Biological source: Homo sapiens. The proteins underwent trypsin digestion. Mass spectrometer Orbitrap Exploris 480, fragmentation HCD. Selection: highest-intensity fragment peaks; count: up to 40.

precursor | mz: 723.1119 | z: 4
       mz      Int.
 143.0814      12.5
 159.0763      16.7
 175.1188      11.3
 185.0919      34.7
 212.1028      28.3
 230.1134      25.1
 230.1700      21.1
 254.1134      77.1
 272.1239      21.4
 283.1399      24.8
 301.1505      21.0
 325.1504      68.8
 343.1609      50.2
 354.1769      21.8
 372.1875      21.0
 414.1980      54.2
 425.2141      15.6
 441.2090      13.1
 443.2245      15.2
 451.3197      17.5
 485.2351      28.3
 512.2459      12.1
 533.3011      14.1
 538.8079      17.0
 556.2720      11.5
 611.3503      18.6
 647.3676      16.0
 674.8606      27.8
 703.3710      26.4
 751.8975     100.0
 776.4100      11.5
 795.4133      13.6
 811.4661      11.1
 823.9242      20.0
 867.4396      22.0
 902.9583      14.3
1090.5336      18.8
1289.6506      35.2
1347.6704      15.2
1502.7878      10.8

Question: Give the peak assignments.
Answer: 143.0814 = internal-AA, 159.0763 = internal-AS, 175.1188 = y1, 185.0919 = b2, 212.1028 = internal-GPG, 230.1134 = internal-ASA, 254.1134 = b3-H2O, 272.1239 = b3, 301.1505 = internal-ASAA, 325.1504 = b4-H2O, 343.1609 = b4, 414.1980 = b5, 485.2351 = b6, 533.3011 = y8^2, 556.2720 = b7, 674.8606 = y11^2, 703.3710 = y12^2, 751.8975 = y13^2, 795.4133 = y14^2, 823.9242 = y15^2, 867.4396 = y16^2, 902.9583 = y17^2, 1502.7878 = y13

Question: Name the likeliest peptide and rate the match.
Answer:
1) (+42.01)-AASAAAASAAAASAASGSPGPGEGSAGGEK(+304.21)R [99%]